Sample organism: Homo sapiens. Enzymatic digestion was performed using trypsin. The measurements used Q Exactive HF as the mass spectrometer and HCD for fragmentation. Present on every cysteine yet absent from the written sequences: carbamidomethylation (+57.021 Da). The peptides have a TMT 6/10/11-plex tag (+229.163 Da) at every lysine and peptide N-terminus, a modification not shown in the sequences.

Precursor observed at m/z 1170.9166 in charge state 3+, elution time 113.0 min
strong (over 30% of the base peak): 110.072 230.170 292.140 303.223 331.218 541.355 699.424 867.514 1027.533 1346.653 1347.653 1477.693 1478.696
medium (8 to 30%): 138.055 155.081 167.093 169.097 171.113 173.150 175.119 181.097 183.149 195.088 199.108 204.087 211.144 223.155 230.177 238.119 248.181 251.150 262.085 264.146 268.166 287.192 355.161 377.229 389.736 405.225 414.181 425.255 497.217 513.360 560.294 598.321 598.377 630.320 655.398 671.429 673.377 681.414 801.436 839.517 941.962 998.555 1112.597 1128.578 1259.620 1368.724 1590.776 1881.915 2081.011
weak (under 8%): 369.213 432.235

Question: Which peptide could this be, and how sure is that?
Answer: TPIGTPAMNM(ox)ATPTPGHIMSMTPEQLQAWR (99%)

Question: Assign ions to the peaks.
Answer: y1 (175.119), y3 (432.235), y4 (560.294), y5 (673.377), y6 (801.436), y8 (1027.533), y9 (1128.578), y10++ (630.320), y11 (1346.653), y12 (1477.693), y13 (1590.776), y16 (1881.915), b1 (331.218), b3 (541.355), b4 (598.377), b5 (699.424), b7 (867.514), b8 (998.555), b9 (1112.597), b5-H2O (681.414), a1 (303.223), a3 (513.360), a5 (671.429), a7 (839.517), internal PG (155.081), internal GH-CO (167.093), internal PA (169.097), internal IG (171.113), internal TP-H2O (181.097), internal PI-CO (183.149), internal GH (195.088), internal TP (199.108), internal PI (211.144), internal HI-CO (223.155), internal HI (251.150), internal NM(ox) (262.085), internal PIG (268.166), internal PGH (292.140), internal PEQ (355.161), internal PIGT (369.213), internal PGHI (405.225), internal PAMN (414.181), imm H (110.072), tag ion (230.170), y11 iso1 (1347.653), y12 iso1 (1478.696)